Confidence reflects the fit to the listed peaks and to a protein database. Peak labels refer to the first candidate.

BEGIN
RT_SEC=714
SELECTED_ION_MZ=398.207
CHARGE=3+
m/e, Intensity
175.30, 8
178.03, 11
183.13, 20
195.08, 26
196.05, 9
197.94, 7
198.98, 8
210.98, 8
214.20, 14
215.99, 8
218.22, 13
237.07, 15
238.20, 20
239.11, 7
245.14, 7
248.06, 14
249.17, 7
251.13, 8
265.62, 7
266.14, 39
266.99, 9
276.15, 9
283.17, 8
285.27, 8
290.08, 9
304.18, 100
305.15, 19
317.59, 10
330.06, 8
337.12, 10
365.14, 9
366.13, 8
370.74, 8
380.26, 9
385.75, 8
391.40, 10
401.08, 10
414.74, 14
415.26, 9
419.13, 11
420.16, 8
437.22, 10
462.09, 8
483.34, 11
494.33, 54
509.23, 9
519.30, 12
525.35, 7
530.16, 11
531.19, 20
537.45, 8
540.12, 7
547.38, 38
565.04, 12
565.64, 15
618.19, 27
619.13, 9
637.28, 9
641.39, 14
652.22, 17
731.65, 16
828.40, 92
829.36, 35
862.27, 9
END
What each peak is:
175.30,y1
304.18,y2
419.13,y3
618.19,y5
828.40,y7
414.74,y7^2
483.34,y8^2
365.14,b4
183.13,b4^2
462.09,b5
547.38,y4 or y10^2
619.13,y5+i
829.36,y7+i
Leading candidate: VAGHPLAQN(+0.98)ER (confident)
Modifications: deamidation on N9 | Calculated mass: 1191.5996 Da | Share of listed intensity explained: 38% | Bond coverage: 7 of 10 | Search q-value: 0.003 | Protein match: Sorting nexin-3 (Snx3, O70492) | Neutral mass: 1191.599 Da

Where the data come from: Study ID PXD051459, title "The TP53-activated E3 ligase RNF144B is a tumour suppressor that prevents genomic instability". The sample was obtained from Mus musculus. Conditions of this sample: material: oncogene-expressing (E1A, HRas G12V) mouse embryonic fibroblasts; genotype: Rnf144b knockdown (shRNA); medium: DMEM with 10% FBS. Proteolytic enzyme: trypsin. The fragmentation method was HCD, and the measurements were made on Orbitrap Eclipse. MS2 resolution: low (0.5 m/z tolerance).